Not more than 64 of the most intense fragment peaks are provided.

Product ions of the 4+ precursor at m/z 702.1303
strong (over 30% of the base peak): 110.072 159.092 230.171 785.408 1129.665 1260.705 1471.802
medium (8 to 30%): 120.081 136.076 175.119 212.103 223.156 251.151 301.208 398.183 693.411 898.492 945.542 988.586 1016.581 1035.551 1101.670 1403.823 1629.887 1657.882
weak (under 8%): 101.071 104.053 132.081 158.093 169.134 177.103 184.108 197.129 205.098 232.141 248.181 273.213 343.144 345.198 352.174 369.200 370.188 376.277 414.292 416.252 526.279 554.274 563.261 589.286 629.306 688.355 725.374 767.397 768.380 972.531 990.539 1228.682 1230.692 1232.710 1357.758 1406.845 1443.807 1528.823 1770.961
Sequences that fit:
#1 [TMT6plex]-DK[TMT6plex]ENALMPNWLHLPVGYHGR, 99%
Chemical formula: C122[13C]8H199N33[15N]2O32S; Explained intensity: 85%; Backbone bonds with an ion: 17 of 19; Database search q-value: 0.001; Species: Homo sapiens; Residues whose order the peaks leave open: K2-E3, G16-Y17
Fragment assignments:
ion	m/z
imm M	104.053
imm H	110.072
imm Y	136.076
y(1)-NH3+	158.093
imm W	159.092
int. PV-CO	169.134
y(1)+	175.119
int. PN-CO	184.108
int. PV	197.129
int. PN	212.103
int. LH-CO	223.156
tag ion	230.171
y(2)+	232.141
int. LH	251.151
int. MPN	343.144
b(1)+	345.198
y(3)-NH3+	352.174
y(3)+	369.200
int. PNW	398.183
b(3)++	416.252
int. PVGYH	554.274
y(5)+	589.286
y(6)+	688.355
y(7)-NH3+	768.380
y(7)+	785.408
y(8)+	898.492
b(4)+	945.542
a(5)+	988.586
b(5)+	1016.581
y(9)+	1035.551
a(6)+	1101.670
b(6)+	1129.665
a(7)+	1232.710
b(7)+	1260.705
b(8)+	1357.758
a(9)+	1443.807
b(9)+	1471.802
a(10)+	1629.887
b(10)+	1657.882
b(11)+	1770.961

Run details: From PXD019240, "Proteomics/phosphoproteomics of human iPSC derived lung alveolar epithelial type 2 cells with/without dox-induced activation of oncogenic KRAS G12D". The sample analysed here came from Homo sapiens. Digestion enzyme: trypsin. Source instrument: Q Exactive HF-X. Note that fragments of known charge are reported as if singly charged.